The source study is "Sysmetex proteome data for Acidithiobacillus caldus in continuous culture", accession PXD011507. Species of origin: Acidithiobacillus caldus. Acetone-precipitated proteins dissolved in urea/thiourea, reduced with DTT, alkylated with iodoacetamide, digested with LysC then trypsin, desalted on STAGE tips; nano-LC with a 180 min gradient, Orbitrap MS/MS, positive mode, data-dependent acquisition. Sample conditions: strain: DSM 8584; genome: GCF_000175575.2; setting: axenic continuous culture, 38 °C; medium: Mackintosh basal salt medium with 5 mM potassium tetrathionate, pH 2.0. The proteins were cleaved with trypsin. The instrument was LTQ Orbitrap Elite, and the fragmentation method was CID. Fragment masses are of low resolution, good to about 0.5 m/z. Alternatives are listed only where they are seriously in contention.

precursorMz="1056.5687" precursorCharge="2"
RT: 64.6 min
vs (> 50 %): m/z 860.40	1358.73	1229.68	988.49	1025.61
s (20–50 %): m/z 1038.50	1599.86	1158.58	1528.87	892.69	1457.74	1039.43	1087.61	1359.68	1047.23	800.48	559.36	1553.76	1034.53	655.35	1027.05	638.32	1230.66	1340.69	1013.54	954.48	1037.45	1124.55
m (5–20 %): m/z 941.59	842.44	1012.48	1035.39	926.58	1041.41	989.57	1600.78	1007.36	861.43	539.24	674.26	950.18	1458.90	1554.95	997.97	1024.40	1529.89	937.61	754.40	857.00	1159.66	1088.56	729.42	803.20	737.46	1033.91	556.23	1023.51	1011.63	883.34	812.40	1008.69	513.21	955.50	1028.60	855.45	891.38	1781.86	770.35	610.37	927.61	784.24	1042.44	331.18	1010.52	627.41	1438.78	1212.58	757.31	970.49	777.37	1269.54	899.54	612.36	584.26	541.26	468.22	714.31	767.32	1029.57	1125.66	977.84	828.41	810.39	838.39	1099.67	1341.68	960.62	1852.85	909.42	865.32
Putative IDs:
1. VNDAIAAVEAAVKGEDVEAIK (confident, 99%)
Modifications: none
Chemical formula: C91H154N24O33
Monoisotopic mass: 2111.1110 Da
Mass error: +5.6 ppm
Explained intensity: 66%
Protein match: Chaperone protein DnaK (dnaK, A0A1E7YMD0)
Neutral mass: 2111.123 Da
Stretches of unproven order: V1-N2, G14-E15, V17-E18, I20-K21
Fragment annotation: y3 at 331.18 | y5 at 559.36 | y6 at 674.26 | y8 at 860.40 | y9 at 988.49 | y10 at 1087.61 | y11 at 1158.58 | y12 at 1229.68 | y13 at 1358.73 | y14 at 1457.74 | y14++ at 729.42 | y15 at 1528.87 | y16 at 1599.86 | y16++ at 800.48 | y17++ at 857.00 | y18++ at 892.69 | y19++ at 950.18 | b5 at 513.21 | b6 at 584.26 | b7 at 655.35 | b8 at 754.40 | b9 at 883.34 | b10 at 954.48 | b11 at 1025.61 | b12 at 1124.55 | b15 at 1438.78 | b16 at 1553.76 | b18 at 1781.86 | b19 at 1852.85 | y8-H2O at 842.44 | y9-H2O at 970.49 | y13-H2O at 1340.69 | b7-NH3 at 638.32 | b8-NH3 at 737.46 | b9-H2O at 865.32 | a6 at 556.23 | a9 at 855.45 | p-H2O++ at 1047.23 | y8 13C at 861.43 | b10 13C at 955.50 | y9 13C at 989.57 | y10 13C at 1088.56 | b12 13C at 1125.66 | y11 13C at 1159.66 | y12 13C at 1230.66 | y13 13C at 1359.68 | y14 13C at 1458.90 | y15 13C at 1529.89 | b16 13C at 1554.95 | y16 13C at 1600.78